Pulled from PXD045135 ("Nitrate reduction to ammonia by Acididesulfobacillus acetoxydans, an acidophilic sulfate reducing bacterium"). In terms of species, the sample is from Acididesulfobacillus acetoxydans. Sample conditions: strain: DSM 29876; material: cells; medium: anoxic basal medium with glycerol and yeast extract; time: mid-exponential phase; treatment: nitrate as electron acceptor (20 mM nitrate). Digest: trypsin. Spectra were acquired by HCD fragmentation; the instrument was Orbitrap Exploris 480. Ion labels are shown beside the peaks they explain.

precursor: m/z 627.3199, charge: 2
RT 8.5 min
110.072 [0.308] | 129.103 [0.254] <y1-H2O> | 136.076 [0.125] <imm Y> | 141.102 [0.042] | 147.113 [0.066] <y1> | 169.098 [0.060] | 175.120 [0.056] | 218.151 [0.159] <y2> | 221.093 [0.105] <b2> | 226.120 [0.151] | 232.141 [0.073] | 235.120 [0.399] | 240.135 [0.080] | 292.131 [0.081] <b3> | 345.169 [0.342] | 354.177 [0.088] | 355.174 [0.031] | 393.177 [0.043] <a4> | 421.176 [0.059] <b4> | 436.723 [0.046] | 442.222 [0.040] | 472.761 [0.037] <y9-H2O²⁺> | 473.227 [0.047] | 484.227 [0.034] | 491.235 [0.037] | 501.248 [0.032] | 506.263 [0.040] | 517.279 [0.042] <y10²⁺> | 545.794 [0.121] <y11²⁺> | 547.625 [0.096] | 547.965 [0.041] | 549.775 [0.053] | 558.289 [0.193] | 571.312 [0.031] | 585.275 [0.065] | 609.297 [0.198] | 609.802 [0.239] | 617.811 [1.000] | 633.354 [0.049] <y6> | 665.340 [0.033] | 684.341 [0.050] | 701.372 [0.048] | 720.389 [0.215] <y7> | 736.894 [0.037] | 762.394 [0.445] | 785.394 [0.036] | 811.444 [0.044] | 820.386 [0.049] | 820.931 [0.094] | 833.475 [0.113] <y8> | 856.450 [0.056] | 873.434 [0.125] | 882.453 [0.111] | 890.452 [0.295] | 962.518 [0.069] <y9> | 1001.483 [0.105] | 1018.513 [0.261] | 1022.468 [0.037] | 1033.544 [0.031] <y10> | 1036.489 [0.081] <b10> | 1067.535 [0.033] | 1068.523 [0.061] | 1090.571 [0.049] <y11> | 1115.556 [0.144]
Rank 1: YGAEISKATDAK
Confidence: highly likely
Also possible: HPQQPFGSAAGR picked at isotope +1 [less likely]
Another sequence also explains some of the peaks.
PTMs: none
Theoretical neutral mass: 1252.6299 Da
Bond coverage: 8 of 11
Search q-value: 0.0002
Source protein: Penicillin binding protein transpeptidase domain (DEACI_0057, A0A8S0Y1E3)
Looks chimeric with: EKLQALKGQPTVTHDGR [z=3] - y1 (175.120) | y2 (232.141) | y4 (484.227) | y5 (585.275) | y6 (684.341) | y7 (785.394)